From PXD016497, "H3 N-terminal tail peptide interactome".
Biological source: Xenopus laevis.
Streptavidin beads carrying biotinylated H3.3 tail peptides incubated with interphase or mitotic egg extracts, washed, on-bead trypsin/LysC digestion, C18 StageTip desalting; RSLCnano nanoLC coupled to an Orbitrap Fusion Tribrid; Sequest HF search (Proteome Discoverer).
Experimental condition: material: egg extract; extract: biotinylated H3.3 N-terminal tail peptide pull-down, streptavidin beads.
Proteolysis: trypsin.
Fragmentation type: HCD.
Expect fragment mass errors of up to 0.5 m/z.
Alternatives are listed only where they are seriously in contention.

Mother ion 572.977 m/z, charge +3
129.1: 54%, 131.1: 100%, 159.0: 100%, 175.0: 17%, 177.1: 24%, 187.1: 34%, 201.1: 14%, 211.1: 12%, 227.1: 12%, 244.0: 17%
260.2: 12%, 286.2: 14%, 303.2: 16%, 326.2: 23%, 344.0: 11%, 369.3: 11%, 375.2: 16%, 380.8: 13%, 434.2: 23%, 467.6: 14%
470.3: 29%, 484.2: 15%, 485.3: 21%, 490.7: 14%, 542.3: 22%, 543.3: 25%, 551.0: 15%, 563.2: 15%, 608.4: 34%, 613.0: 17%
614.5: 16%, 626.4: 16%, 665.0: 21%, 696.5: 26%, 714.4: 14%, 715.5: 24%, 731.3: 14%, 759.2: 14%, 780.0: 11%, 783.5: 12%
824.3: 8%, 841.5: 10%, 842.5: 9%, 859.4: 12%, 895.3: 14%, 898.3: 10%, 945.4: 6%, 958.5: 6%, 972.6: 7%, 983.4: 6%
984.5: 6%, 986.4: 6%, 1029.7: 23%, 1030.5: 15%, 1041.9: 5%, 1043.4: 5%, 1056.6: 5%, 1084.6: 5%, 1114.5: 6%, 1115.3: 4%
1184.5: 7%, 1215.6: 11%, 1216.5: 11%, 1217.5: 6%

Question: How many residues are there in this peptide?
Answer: The peptide has 15 residues.

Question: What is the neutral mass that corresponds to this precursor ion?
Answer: Computed: 1715.909 Da. Method: (m/z − 1.00728) × 3.

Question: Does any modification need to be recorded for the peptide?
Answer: The answer is no.

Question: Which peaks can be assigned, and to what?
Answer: 375.2 [y3]; 731.3 [y6]; 859.4 [y7]; 972.6 [y8]; 1029.7 [y9]; 344.0 [y9+++]; 1215.6 [y10]; 608.4 [y10++]; 665.0 [y11++]; 715.5 [y12++]; 780.0 [y13++]; 986.4 [b9]; 1114.5 [b10]; 470.3 [y4-H2O]; 714.4 [y6-NH3]; 484.2 [b5-H2O]; 131.1 [a2]; 260.2 [a3]; 1115.3 [b10 isotope]; 1216.5 [y10 isotope]

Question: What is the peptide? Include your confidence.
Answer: SAETLWGIQKDLKDL, 0.99

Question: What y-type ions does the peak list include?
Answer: y3, y6, y7, y8, y9, y10, y11, y12 and y13.

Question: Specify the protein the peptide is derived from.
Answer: L-lactate dehydrogenase B chain (ldhb, P42119), residues 320 to 334; number of other genes with the same peptide: 1.